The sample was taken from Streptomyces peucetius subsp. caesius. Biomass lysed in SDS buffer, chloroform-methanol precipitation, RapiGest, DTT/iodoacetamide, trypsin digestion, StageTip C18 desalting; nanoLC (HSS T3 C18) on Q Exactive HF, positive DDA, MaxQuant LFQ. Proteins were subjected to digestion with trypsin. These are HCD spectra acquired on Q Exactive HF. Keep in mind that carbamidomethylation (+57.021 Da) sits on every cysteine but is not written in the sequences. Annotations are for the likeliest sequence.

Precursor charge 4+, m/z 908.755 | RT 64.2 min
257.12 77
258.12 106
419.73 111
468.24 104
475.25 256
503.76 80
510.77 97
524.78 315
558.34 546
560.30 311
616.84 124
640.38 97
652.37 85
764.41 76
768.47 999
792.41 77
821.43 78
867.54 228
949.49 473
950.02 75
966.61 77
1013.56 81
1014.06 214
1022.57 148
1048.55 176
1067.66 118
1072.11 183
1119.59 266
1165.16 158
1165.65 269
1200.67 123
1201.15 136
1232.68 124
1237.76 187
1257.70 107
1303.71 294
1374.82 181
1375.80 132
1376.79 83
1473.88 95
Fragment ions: y5 558.34; y7 +PI 768.47; y8 +V 867.54; y9 +V 966.61; y10 +T 1067.66; y12 +GL 1237.76; y13 +H 1374.82; y14 +V 1473.88; y19^2 1022.57; y20^2 +V 1072.11; y21^2 +W 1165.16; y22^2 +A 1200.67; b9 764.41; b10 +G 821.43; b11 +Q 949.49; b11^2 475.25; b12 +V 1048.55; b12^2 524.78; b13 +A 1119.59; b13^2 560.30; b14 +L 1232.68; b14^2 616.84; b15 +A 1303.71; b15^2 652.37; y18-17^2 950.02; y19-18^2 1013.56; y19-17^2 1014.06; QQ internal 257.12; AW internal 258.12
Call: IAAAHGATAGQVALAWVQQQADVHGLTVVPIPGTRK
Chance of being right: 0.90
Theoretical neutral mass: 3630.9747 Da | Backbone bonds with an ion: 17 of 35 | Observed mass: 3630.991 Da | Order not shown by the fragments: I1-A9, Q18-D22, G25-L26, P30-I31, P32-K36